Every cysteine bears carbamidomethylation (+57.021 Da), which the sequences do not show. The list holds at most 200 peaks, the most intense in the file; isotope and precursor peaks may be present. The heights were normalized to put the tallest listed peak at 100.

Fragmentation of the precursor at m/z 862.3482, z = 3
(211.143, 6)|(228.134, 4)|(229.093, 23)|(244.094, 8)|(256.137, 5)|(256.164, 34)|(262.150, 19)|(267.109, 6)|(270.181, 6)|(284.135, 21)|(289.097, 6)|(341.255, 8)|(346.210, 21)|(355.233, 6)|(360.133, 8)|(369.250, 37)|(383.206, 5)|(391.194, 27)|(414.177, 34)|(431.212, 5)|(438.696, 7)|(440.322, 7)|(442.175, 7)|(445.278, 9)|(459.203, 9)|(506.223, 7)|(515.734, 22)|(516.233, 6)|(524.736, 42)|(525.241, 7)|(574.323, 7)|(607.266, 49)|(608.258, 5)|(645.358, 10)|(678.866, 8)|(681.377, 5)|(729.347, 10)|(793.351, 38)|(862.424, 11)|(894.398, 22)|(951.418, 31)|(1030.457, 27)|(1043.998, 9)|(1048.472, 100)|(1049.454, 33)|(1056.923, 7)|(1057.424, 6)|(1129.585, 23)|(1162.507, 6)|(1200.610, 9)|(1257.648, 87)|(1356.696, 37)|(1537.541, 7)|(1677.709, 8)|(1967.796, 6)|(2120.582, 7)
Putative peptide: GGNMVDQDWMDSSNPGTWTDESR, confident, 99%
PTMs: none
Formula: C105H153N31O42S2
Monoisotopic mass: 2584.0231 Da
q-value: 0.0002
From protein: Protease 7 (ompT, P58603)
Protein positions: 98-120
Species: Escherichia coli
Ion assignments: b3 = 229.093, int(DQ) = 244.094, y2 = 262.150, b4 = 360.133, y3 = 391.194, y7-H2O²⁺ = 438.696, b5-NH3 = 442.175, b5 = 459.203, y4 = 506.223, y9-H2O²⁺ = 515.734, y9-H2O²⁺ 13C = 516.233, y9²⁺ = 524.736, y9²⁺ 13C = 525.241, y5 = 607.266, y6 = 793.351, y7 = 894.398, y8 = 951.418, y9-H2O = 1030.457, y9 = 1048.472, y10 = 1162.507, b14 = 1537.541
Looks chimeric with: VGVIVGAEQQVAEVAQK, charge 2, m/z 862.98; its peaks: b3 = 256.164, y3 = 346.210, b4 = 369.250, y4 = 445.278, y5 = 574.323, y6 = 645.358, y10 = 1129.585, y12 = 1257.648

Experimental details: The study covers Escherichia coli and Bacillus subtilis subsp. subtilis 6051-HGW. Sample conditions: strain: K12; material: cells; medium: M9 minimal medium with glucose; treatment: glucose-2-13C labeling; dose: 0% 13C2 glucose (natural abundance). Cleaved with trypsin. Note that the data were acquired on Q Exactive Plus with HCD fragmentation.